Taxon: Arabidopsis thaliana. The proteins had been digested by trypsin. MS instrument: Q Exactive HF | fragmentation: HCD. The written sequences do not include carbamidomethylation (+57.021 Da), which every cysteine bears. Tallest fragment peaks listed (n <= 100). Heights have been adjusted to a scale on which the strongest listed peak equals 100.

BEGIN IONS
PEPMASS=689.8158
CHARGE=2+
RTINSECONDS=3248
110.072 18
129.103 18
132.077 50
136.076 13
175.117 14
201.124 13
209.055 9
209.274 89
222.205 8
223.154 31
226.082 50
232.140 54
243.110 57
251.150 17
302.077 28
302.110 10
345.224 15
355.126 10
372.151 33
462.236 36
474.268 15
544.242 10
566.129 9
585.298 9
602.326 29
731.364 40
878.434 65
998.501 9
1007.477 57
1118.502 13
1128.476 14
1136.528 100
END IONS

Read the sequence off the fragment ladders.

Charge 2+ and m/z 689.8158 put the neutral mass of the precursor at 1377.617 Da.

y series, read from the C-terminus, beginning at water plus a proton (19.018):
y1 175.117: +156.099 = R
y2 232.140: +57.023 = G
y3 345.224: +113.084 = L/I
y4 474.268: +129.044 = E
y5 602.326: +128.058 = Q
y6 731.364: +129.038 = E
y7 878.434: +147.070 = F
y8 1007.477: +129.043 = E
y9 1136.528: +129.051 = E
From: last y ion; to: whole peptide (MH+); difference: 242.10 = a gap that may be N + Q (this step gives no order)

b series, read from the N-terminus, beginning at a proton (1.007):
b2 243.110: +242.103 = a gap that may be N + Q (this step gives no order)
b3 372.151: +129.041 = E

The steps fix [242.103]EEFEQELGR, where a mass stands for residues that they leave open. Each L may be isoleucine.

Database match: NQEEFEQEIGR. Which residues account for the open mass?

242.103 = NQ (calculated 242.102)
The peptide's calculated mass is 1377.616 Da.

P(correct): 99%
Marked peaks: 1136.528 is y9, 878.434 is y7, 1007.477 is y8, 243.110 is b2, 232.140 is y2, 226.082 is b2-NH3, 731.364 is y6, 372.151 is b3, 602.326 is y5, 474.268 is y4, 345.224 is y3, 175.117 is y1, 1118.502 is y9-H2O, 355.126 is b3-NH3, 585.298 is y5-NH3